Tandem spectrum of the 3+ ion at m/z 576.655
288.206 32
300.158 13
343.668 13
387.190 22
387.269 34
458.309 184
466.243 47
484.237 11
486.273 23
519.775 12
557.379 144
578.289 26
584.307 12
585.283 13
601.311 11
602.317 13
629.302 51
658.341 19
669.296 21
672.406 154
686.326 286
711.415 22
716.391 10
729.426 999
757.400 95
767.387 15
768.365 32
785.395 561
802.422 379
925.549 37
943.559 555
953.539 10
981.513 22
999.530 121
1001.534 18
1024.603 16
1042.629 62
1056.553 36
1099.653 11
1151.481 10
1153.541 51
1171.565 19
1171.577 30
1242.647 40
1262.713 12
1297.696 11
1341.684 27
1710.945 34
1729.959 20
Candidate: THINYGVK[hydroxyisobutyryl]GDVAVIR
Estimated confidence: 90%
Mods: hydroxyisobutyrylation on K8
Formula: C77H126N22O23
From protein: Trifunctional enzyme subunit alpha, mitochondrial (Hadha, Q8BMS1)
Measured neutral mass: 1726.943 Da
Order not shown by the fragments: T1-N4, I14-R15
Peak assignments:
288.21	y2
343.67	b6++
387.19	int. K[hydroxyisobutyryl]GD
387.27	y3
458.31	y4
466.24	b4
519.78	b9-H2O++
557.38	y5
601.31	a5
629.30	b5
669.30	b6-NH3
672.41	y6
686.33	b6
711.42	y7-H2O
729.43	y7
757.40	a7
767.39	b7-H2O
768.37	b7-NH3
785.40	b7
925.55	y8-H2O
943.56	y8
981.51	b8-H2O
999.53	b8
1042.63	y9
1056.55	b9
1099.65	y10
1171.58	b10
1262.71	y11
1341.68	b12

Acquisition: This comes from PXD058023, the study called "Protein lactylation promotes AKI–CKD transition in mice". The sample under study is from Mus musculus. Enzyme: trypsin. MS used: timsTOF Pro. The peak lists were processed by MaxQuant, which moves fragments of known charge to their 1+ m/z.